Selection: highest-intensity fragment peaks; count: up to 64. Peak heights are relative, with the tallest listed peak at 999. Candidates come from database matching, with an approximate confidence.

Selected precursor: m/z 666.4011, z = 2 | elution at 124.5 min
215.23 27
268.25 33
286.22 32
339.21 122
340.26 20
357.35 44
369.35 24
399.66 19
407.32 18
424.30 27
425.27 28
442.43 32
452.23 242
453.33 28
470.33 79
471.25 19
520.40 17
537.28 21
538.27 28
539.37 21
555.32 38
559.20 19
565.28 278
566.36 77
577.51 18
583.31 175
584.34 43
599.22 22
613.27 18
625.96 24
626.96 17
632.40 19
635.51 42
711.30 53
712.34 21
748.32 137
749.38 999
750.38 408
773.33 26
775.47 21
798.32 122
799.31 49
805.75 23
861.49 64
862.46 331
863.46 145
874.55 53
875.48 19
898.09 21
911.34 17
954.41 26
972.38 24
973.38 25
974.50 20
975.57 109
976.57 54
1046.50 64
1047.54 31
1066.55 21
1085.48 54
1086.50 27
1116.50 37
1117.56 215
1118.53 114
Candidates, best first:
* TIAALLPC(+57.02)LLDK(+4.03) [99%]
PTMs: carbamidomethylation on C8 and a SILAC label on K12; Molecular formula: C60H102[2H]4N14O17S; Theoretical neutral mass: 1330.7832 Da; Precursor error: +3.3 ppm; From protein: Proteasome adapter and scaffold protein ECM29 (ECPAS, Q5VYK3); Protein positions: 1250-1261; Organism: Homo sapiens; Stretches of unproven order: T1-I2, P7-L10, D11-K12
Fragment assignments: 749.38 y6, 862.46 y7 +L, 975.57 y8 +L, 1046.50 y9 +A, 1117.56 y10 +A, 215.23 b2 +TI, 286.22 b3 +A, 357.35 b4 +A, 470.33 b5 +L, 583.31 b6 +L, 1066.55 b10, 268.25 b3-18, 339.21 b4-18, 452.23 b5-18, 565.28 b6-18, 555.32 a6, 453.33 b5-18+i, 471.25 b5+i, 566.36 b6-18+i, 584.34 b6+i, 750.38 y6+i, 863.46 y7+i, 976.57 y8+i, 1047.54 y9+i, 1118.53 y10+i

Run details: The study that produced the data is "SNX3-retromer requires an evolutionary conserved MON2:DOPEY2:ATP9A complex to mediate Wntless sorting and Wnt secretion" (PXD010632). The sample under study is from Homo sapiens. Experimental condition: strain: RPE-1; material: cell lysate; extract: GFP nanotrap immunoprecipitation; silac channels: GFP (light), GFP-SNX3 (medium), GFP-SNX12 (heavy). The sample was digested using trypsin. Instrument and fragmentation method: LTQ Orbitrap Velos, CID. Fragment m/z values are accurate only to about 0.5.